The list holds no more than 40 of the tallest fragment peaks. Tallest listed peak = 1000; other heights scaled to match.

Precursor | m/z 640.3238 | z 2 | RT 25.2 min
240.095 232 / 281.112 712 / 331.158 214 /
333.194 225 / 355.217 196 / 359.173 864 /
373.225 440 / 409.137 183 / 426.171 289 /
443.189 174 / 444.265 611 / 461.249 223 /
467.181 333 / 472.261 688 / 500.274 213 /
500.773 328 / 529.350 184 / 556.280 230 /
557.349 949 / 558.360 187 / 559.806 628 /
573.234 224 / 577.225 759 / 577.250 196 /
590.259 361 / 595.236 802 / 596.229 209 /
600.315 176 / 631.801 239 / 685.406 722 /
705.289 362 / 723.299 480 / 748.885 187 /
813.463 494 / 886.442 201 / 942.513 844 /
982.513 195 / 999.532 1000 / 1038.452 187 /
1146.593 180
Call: IKMALQQEGFD
Confidence: 99%
Molecular formula: C56H90N14O18S
Error: +4.1 ppm
Intensity explained: 63%
Cleavages seen: 9 of 10
From protein: Neuroendocrine convertase 2 (Pcsk2, P21661)
Residues: 94-104
Order taken from the database: I1-K2
Annotated peaks: [(999.532, "b9"), (557.349, "b5"), (942.513, "b8"), (595.236, "y5"), (577.225, "y5-H2O"), (685.406, "b6"), (281.112, "y2"), (444.265, "b4"), (813.463, "b7"), (723.299, "y6"), (373.225, "b3"), (705.289, "y6-H2O"), (467.181, "y4"), (631.801, "p-NH3²⁺"), (500.274, "b9²⁺"), (355.217, "b3-H2O"), (982.513, "b9-NH3"), (1038.452, "y9"), (529.350, "a5"), (1146.593, "b10"), (443.189, "internal-QQEG")]

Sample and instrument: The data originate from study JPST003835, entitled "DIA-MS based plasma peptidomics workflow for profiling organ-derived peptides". The sample under study is from Mus musculus. The sample: material: pancreas; extract: endogenous peptide extract. Protease digestion: not performed. MS used: timsTOF HT.